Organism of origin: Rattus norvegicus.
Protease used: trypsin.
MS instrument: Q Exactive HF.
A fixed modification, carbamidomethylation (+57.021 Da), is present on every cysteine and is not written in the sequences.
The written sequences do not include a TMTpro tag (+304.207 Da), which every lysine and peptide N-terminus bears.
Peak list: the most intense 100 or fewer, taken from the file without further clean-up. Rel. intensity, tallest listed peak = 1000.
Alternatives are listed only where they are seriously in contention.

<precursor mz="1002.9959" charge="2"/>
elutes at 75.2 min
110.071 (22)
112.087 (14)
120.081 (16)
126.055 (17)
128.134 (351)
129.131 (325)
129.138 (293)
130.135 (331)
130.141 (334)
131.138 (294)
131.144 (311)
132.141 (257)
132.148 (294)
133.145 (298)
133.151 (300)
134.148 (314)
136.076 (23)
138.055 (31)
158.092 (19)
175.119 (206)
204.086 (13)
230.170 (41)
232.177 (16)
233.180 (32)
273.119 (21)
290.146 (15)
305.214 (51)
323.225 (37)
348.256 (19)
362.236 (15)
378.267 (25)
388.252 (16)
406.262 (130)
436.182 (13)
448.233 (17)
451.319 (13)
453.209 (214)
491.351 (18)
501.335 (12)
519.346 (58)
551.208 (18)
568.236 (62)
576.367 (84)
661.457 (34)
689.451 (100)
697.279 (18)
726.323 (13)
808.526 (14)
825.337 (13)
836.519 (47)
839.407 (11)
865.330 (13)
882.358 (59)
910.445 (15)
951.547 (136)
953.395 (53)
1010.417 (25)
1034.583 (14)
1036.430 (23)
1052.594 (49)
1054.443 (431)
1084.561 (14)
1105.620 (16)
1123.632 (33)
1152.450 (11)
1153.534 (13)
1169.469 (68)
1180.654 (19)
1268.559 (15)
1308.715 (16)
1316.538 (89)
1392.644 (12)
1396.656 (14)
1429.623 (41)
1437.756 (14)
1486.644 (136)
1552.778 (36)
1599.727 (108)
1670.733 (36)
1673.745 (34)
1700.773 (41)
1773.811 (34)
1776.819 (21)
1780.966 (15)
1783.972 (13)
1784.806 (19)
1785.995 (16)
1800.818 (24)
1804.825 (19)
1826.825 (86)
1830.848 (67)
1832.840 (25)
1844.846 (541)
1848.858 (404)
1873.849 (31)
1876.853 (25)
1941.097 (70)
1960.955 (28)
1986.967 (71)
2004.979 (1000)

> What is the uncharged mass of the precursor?
The expression (m/z − 1.00728) × 2 evaluates to 2003.977 Da.

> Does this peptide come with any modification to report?
No modifications to list.

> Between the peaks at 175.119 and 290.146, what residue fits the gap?
Measured gap 115.027 versus residue mass 115.027: a match to aspartate (D).

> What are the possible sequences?
1. TLGLFDTAGQEDYDR 99%

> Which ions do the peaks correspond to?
[(175.119, "y1+"), (290.146, "y2+"), (453.209, "y3+"), (568.236, "y4+"), (697.279, "y5+"), (825.337, "y6+"), (882.358, "y7+"), (953.395, "y8+"), (1054.443, "y9+"), (1169.469, "y10+"), (1316.538, "y11+"), (1429.623, "y12+"), (1486.644, "y13+"), (1599.727, "y14+"), (406.262, "b1+"), (519.346, "b2+"), (576.367, "b3+"), (689.451, "b4+"), (836.519, "b5+"), (951.547, "b6+"), (1052.594, "b7+"), (1123.632, "b8+"), (1180.654, "b9+"), (1308.715, "b10+"), (1437.756, "b11+"), (1552.778, "b12+"), (158.092, "y1-NH3+"), (273.119, "y2-NH3+"), (436.182, "y3-NH3+"), (551.208, "y4-NH3+"), (865.330, "y7-NH3+"), (1036.430, "y9-H2O+"), (1152.450, "y10-NH3+"), (501.335, "b2-H2O+"), (1034.583, "b7-H2O+"), (1105.620, "b8-H2O+"), (378.267, "a1+"), (491.351, "a2+"), (661.457, "a4+"), (808.526, "a5+"), (2004.979, "precursor+"), (112.087, "R-NH3 immonium"), (120.081, "F immonium"), (136.076, "Y immonium"), (305.214, "cleaved tag"), (128.134, "tag reporter"), (129.131, "tag reporter"), (129.138, "tag reporter"), (130.135, "tag reporter"), (130.141, "tag reporter"), (131.138, "tag reporter"), (131.144, "tag reporter"), (132.141, "tag reporter"), (132.148, "tag reporter"), (133.145, "tag reporter"), (133.151, "tag reporter"), (134.148, "tag reporter")]

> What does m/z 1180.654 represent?
Ion: b9+. m/z: 1180.654. Corresponds to the first 9 residues (TLGLFDTAG), charge 1+.

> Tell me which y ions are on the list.
y1, y2, y3, y4, y5, y6, y7, y8, y9, y10, y11, y12, y13 and y14.